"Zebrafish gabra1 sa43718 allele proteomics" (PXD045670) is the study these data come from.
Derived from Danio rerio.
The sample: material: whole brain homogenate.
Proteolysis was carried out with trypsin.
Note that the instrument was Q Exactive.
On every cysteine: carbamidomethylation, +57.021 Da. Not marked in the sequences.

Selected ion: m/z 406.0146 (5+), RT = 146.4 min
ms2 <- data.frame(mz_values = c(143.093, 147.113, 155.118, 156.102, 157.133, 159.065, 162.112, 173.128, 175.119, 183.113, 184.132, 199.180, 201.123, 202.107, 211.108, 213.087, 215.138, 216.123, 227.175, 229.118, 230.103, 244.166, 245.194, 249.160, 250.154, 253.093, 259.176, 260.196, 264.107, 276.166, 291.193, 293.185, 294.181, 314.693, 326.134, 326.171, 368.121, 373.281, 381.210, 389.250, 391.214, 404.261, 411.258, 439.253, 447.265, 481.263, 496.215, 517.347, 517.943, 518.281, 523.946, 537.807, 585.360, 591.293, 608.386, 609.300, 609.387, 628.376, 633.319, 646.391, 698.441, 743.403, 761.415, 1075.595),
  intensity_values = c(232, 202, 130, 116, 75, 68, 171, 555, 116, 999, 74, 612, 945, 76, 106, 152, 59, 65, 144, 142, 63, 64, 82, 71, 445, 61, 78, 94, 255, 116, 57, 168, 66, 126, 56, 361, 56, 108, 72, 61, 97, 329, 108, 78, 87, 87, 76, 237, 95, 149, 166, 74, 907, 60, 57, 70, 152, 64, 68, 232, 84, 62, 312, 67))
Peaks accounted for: a2 at 201.123; y3 at 404.261; y6 at 761.415; y4 at 517.347; y5 at 646.391; y1 at 147.113; y13+++ at 523.946; b2 at 229.118; y5-H2O++ at 314.693; b2-H2O at 211.108; y8++ at 481.263; y11+++ at 447.265; y4++ at 259.176; internal DDHK at 496.215; y9++ at 537.807; y6++ at 381.210; b11++ at 633.319; y5-H2O at 628.376; y6-H2O at 743.403; b3-H2O at 326.134; internal DDH at 368.121
Peptide call: EVDLDDHKLSLDELTRK
Conf.: 0.99
Modifications: none | Calculated monoisotopic mass: 2025.0378 Da | Precursor error: -0.6 ppm | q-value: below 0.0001 | Species: Danio rerio | Stretches of unproven order: E1-V2, D3-L4, H7-K8, S10-L11, T15-R16